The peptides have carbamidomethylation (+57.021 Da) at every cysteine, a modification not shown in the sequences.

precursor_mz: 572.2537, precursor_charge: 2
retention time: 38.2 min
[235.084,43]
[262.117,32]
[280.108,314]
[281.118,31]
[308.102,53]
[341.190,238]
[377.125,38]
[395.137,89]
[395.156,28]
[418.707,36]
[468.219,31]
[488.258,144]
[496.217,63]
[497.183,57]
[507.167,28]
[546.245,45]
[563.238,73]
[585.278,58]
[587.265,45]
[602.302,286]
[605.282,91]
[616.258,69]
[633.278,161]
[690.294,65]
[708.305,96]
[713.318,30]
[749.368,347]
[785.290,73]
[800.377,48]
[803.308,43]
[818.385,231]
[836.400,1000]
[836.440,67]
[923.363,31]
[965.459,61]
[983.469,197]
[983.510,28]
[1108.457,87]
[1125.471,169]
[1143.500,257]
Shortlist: {"CFSFNFHGK": 0.99}
Modified residues: only the fixed ones; Error: -3.4 ppm; Bonds covered: 6 of 8; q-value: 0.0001; Observed mass: 1142.493 Da; Stretches of unproven order: H7-K9
Peak assignments: 341.19 [y3], 488.26 [y4], 602.30 [y5], 749.37 [y6], 836.40 [y7], 418.71 [y7²⁺], 983.47 [y8], 308.10 [b2], 395.14 [b3], 803.31 [b6], 585.28 [y5-NH3], 818.39 [y7-H2O], 965.46 [y8-H2O], 377.13 [b3-H2O], 785.29 [b6-H2O], 280.11 [a2], 563.24 [parent-H2O²⁺], 1143.50 [parent], 262.12 [internal FN], 496.22 [internal FSFN], 546.25 [internal FNFH]

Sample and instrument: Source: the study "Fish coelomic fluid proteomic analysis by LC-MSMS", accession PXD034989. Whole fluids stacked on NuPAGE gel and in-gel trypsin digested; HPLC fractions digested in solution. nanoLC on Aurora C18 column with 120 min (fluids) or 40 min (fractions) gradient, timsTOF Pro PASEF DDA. Protein cleavage by trypsin. Mass spectrometer: timsTOF Pro.